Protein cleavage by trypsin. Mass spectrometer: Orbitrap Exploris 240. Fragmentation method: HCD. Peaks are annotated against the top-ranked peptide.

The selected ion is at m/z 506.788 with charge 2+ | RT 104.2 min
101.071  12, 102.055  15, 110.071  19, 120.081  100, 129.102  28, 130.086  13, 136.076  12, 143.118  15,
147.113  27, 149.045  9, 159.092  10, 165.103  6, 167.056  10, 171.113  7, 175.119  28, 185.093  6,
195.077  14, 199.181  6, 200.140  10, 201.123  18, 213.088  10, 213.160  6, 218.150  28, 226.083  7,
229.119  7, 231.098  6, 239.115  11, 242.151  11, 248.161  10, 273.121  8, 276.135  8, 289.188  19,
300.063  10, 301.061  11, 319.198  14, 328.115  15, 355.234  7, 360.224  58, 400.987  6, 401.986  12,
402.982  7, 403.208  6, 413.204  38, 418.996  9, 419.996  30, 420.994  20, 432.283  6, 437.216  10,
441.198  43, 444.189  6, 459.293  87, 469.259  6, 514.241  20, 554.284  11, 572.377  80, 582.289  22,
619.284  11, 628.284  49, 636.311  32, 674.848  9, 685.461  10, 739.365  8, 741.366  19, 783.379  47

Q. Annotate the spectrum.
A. 147.113 is y_1; 218.150 is y_2; 289.188 is y_3; 360.224 is y_4; 459.293 is y_5; 572.377 is y_6; 685.461 is y_7; 213.088 is b_2; 328.115 is b_3; 441.198 is b_4; 554.284 is b_5; 129.102 is y_1-18; 130.086 is y_1-17; 200.140 is y_2-18; 201.123 is y_2-17; 195.077 is b_2-18; 185.093 is a_2; 413.204 is a_4; 242.151 is VAA internal; 355.234 is LVAA internal; 101.071 is imm Q

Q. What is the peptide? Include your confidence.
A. (pyro)-QTDLLVAAAK
Confidence: 0.99

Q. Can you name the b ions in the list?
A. b2, b3, b4 and b5.

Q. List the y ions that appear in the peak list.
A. y1, y2, y3, y4, y5, y6 and y7.

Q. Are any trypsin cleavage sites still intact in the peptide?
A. Missed cleavages: none.